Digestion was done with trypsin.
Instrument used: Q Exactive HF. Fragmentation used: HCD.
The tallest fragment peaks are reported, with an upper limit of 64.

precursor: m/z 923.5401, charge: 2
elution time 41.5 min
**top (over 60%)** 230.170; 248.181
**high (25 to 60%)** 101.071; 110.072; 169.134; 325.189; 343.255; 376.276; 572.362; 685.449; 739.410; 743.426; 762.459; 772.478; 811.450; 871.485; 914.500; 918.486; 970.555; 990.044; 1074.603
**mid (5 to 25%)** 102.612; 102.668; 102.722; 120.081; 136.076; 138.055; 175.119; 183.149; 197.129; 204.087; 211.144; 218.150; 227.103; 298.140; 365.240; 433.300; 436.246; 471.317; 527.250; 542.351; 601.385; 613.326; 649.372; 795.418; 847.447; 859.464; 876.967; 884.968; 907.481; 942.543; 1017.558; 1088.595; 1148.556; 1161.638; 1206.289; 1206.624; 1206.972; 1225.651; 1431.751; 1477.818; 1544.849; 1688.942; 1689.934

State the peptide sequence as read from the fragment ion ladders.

The precursor has m/z 923.5401 and charge 2+, which gives a neutral mass of 1845.066 Da.

The y ladder begins at 19.018 (water plus a proton) and is read from the C-terminus:
y1 376.276: +357.258 = K(+229.16)
y2 433.300: +57.024 = G
y4 649.372: +216.072 = perhaps D + T, or E + S (order unknown)
y5 762.459: +113.087 = L/I
y ion 1074.603: +312.144 = a gap of unknown composition
y ion 1161.638: +87.035 = S
End of the y ladder to MH+: 684.43 = a gap of unknown composition

b series, reading in from the N-terminus, initial value a proton (1.007):
b1 343.255: +342.248 = L/I with the terminal +229.16
b2 471.317: +128.062 = Q
b3 572.362: +101.045 = T
b4 685.449: +113.087 = L/I
b5 772.478: +87.029 = S

Together the steps give [TMT6plex]-LQTLS<gap 312.144>L<gap 216.072>GK[TMT6plex], with each open stretch written as its mass. L is written for L/I.

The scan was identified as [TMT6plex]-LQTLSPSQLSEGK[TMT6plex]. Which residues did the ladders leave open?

PSQ accounts for the 312.144 gap (calc. 312.143).
SE accounts for the 216.072 gap (calc. 216.075).
Its calculated mass is 1845.061 Da, and the precursor gives 1845.066.

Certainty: high, 99%
Ions assigned:
immonium Q 101.07
tag ion 230.17
b(1) 343.26
y(1) 376.28
y(2) 433.30
b(2) 471.32
b(3) 572.36
y(4) 649.37
b(4) 685.45
y(5) 762.46
b(5) 772.48
y(8) 1074.60
y(9) 1161.64